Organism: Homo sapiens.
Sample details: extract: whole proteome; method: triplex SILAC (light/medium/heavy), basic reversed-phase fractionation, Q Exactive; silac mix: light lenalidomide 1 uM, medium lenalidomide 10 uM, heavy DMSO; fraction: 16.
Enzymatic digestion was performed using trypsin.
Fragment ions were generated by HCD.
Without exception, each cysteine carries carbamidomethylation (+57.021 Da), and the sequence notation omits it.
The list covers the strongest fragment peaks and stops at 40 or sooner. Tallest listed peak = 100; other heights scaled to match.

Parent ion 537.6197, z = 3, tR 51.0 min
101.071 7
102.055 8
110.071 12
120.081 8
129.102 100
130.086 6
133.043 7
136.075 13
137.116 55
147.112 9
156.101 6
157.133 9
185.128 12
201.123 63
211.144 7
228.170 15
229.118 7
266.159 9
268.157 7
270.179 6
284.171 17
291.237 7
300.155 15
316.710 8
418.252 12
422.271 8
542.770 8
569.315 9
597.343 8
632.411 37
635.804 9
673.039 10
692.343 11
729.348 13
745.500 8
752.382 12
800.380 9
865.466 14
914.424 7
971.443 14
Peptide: VKIADLGNACWVHK 99%
Calculated mass: 1609.8399 Da; Mass error: -1.6 ppm; Intensity explained: 48%; Measured neutral mass: 1609.837 Da
Ion assignments: [(129.102, "y1-H2O"), (284.171, "y2"), (300.155, "int IAD"), (228.170, "b2"), (971.443, "y8"), (865.466, "b9-NH3"), (729.348, "y5"), (110.071, "H immonium"), (692.343, "y12^2"), (800.380, "y6"), (266.159, "y2-H2O"), (569.315, "y4"), (635.804, "y11^2"), (147.112, "y1"), (542.770, "y9^2"), (211.144, "b2-NH3"), (914.424, "y7"), (133.043, "C(cam) immonium"), (130.086, "y1-NH3")]